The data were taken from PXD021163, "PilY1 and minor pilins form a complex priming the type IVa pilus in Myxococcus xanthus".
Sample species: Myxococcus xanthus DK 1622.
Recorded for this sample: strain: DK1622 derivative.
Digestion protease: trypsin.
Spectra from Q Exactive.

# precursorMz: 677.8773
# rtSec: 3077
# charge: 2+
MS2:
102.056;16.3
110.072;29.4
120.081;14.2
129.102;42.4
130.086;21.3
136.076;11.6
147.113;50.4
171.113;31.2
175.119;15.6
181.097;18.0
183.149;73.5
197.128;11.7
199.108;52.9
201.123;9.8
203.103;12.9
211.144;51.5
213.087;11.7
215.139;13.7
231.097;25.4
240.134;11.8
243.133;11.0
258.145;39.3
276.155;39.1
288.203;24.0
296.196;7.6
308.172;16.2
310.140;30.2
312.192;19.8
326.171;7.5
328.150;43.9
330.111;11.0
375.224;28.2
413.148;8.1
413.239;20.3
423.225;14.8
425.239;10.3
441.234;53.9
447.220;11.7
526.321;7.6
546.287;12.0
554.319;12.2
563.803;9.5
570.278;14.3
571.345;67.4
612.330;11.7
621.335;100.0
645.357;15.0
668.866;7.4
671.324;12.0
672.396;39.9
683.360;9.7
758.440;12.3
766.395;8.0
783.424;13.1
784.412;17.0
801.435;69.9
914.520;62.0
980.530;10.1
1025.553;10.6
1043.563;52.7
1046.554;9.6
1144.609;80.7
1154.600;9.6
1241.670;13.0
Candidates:
* LPTEIETPVVEK, probability 0.99
Calculated mass: 1353.7391 Da | Precursor error: +0.7 ppm | Share of listed intensity explained: 86% | Bonds covered: 10 of 11 | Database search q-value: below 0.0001 | From protein: RND transporter, hydrophobe/amphiphile efflux-1 (HAE1) family (MXAN_2967, Q1D847) | Measured neutral mass: 1353.740 Da | Stretches of unproven order: P8-V9
Identified fragments:
mz,ion
102.056,imm(E)
129.102,y1-H2O
130.086,y1-NH3
147.113,y1
171.113,internal-PT-CO
181.097,internal-PT-H2O
183.149,a2
197.128,internal-PV
199.108,internal-PT
203.103,internal-TE-CO
211.144,b2
213.087,internal-TE-H2O
215.139,internal-EI-CO
231.097,internal-TE
243.133,internal-EI
258.145,y2-H2O
276.155,y2
296.196,internal-PVV
310.140,internal-PTE-H2O
312.192,b3
328.150,internal-PTE
375.224,y3
413.239,a4
423.225,b4-H2O
425.239,internal-PVVE
441.234,b4
526.321,a5
554.319,b5
563.803,y10-H2O^2+
570.278,internal-PTEIE
571.345,y5
612.330,y11-H2O^2+
621.335,y11^2+
668.866,p-H2O^2+
671.324,internal-PTEIET
672.396,y6
683.360,b6
766.395,b7-H2O
783.424,y7-H2O
784.412,b7
801.435,y7
914.520,y8
980.530,b9
1025.553,y9-H2O
1043.563,y9
1144.609,y10
1241.670,y11